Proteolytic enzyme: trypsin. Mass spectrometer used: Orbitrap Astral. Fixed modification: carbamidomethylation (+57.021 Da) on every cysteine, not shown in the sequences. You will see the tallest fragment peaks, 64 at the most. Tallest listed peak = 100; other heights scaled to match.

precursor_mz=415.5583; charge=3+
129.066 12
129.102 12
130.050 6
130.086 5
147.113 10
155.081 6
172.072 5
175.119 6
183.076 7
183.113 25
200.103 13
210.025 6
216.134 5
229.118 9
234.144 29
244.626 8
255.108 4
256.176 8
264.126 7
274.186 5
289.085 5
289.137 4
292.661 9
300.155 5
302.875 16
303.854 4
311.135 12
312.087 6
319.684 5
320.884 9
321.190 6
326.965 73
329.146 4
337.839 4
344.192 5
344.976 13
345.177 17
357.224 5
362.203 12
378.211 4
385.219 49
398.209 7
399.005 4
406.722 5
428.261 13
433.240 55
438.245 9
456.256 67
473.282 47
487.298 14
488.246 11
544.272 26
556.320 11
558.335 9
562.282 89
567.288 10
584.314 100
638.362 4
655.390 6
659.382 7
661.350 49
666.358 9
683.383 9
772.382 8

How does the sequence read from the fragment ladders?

The precursor sits at m/z 415.5583 with charge 3+, so the neutral mass is 1243.653 Da.

y ions read from the C-terminal end; the starting point is water plus a proton (19.018):
y1 147.113: +128.095 = K
y2 234.144: +87.031 = S
y3 362.203: +128.059 = Q
y4 433.240: +71.037 = A
y5 562.282: +129.042 = E
y6 661.350: +99.068 = V
The last y ion falls 583.31 short of MH+, which corresponds to unidentified residues

Take a proton (1.007) as the start and read the b series from the N-terminus:
b2 256.176: +255.169 = a gap consistent with R + V
b3 385.219: +129.043 = E
b4 456.256: +71.037 = A
b5 584.314: +128.058 = Q
b6 683.383: +99.069 = V

From these steps alone: [255.169 Da]EAQVEAQSK.

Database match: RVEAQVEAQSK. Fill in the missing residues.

255.169 Da is RV, whose residues add up to 255.170.
Peptide mass: 1243.652 Da (calculated).

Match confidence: secure
Fragment ions:
b5 584.314
y5 562.282
b4 456.256
y4 433.240
b3 385.219
y6 661.350
y2 234.144
y5-H2O 544.272
y3-NH3 345.177
AQ internal 200.103
a4 428.261
y3 362.203
y1-H2O 129.102
EAQ-H2O internal 311.135
a5 556.320
y1 147.113
b5-NH3 567.288
b6-NH3 666.358
b6 683.383
VE internal 229.118
b5^2+ 292.661
b4-H2O 438.245
b2 256.176
y7-NH3 772.382
a6 655.390
y1-NH3 130.086
y3-H2O 344.192
a3 357.224
y2-H2O 216.134
VEA internal 300.155
EAQ internal 329.146